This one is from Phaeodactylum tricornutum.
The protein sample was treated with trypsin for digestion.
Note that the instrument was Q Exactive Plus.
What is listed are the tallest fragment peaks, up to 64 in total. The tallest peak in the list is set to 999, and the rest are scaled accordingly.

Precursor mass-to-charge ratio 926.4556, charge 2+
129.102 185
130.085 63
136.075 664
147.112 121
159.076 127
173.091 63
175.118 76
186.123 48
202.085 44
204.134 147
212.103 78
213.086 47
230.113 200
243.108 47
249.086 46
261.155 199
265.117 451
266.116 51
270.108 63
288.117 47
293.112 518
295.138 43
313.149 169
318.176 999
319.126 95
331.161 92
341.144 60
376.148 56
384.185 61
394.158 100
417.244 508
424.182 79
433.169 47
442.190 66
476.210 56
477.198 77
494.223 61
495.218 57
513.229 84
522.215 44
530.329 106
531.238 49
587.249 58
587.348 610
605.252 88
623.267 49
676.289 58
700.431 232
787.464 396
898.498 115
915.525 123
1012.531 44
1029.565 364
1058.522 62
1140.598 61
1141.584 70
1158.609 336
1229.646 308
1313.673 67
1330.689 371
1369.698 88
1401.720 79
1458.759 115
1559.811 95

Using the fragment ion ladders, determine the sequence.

The precursor at m/z 926.4556, charge 2+, has a neutral mass of 1850.897 Da.

The y series goes from the C-terminus, and its starting value is water plus a proton (19.018):
y1 147.112: +128.094 = K
y2 204.134: +57.022 = G
y3 261.155: +57.021 = G
y4 318.176: +57.021 = G
y5 417.244: +99.068 = V
y6 530.329: +113.085 = L/I
y7 587.348: +57.019 = G
y8 700.431: +113.083 = L/I
y9 787.464: +87.033 = S
y10 915.525: +128.061 = Q
y11 1029.565: +114.040 = N
y12 1158.609: +129.044 = E
y13 1229.646: +71.037 = A
y14 1330.689: +101.043 = T
y15 1401.720: +71.031 = A
y16 1458.759: +57.039 = G
y17 1559.811: +101.052 = T
From the final y ion to the whole peptide (MH+): 292.09 = perhaps E + Y (order unknown)

b ions: N-terminus first, starting mass one proton (1.007):
b2 293.112: +292.105 = perhaps E + Y (order unknown)
b3 394.158: +101.046 = T
b(n) 522.215: +128.057 = perhaps Q, or A + G (order unknown)
b(n) 623.267: +101.052 = T

Result: <gap 292.105>TGATAENQSLGLVGGGK, incomplete where a mass is shown. Mass does not tell L from I, so L stands for either.

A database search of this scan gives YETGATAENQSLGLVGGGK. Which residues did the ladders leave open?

YE accounts for the 292.105 gap (calc. 292.106).
Peptide mass: 1850.901 Da (calculated).

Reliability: 99%
Fragment assignments: 129.102 y1-H2O, 130.085 y1-NH3, 136.075 Y immonium, 147.112 y1, 159.076 internal-TG, 173.091 internal-AT, 186.123 y2-H2O, 204.134 y2, 212.103 internal-TGA-H2O, 230.113 internal-TGA, 243.108 internal-NQ, 261.155 y3, 265.117 a2, 270.108 internal-ETG-H2O, 288.117 internal-ETG, 293.112 b2, 318.176 y4, 331.161 internal-TGAT, 376.148 b3-H2O, 394.158 b3, 417.244 y5, 433.169 b4-H2O, 494.223 a5, 522.215 b5, 530.329 y6, 587.348 y7, 605.252 b6-H2O, 623.267 b6, 676.289 b7-H2O, 700.431 y8, 787.464 y9, 898.498 y10-NH3, 915.525 y10, 1012.531 y11-NH3, 1029.565 y11, 1140.598 y12-H2O, 1141.584 y12-NH3, 1158.609 y12, 1229.646 y13, 1313.673 y14-NH3, 1330.689 y14, 1401.720 y15, 1458.759 y16, 1559.811 y17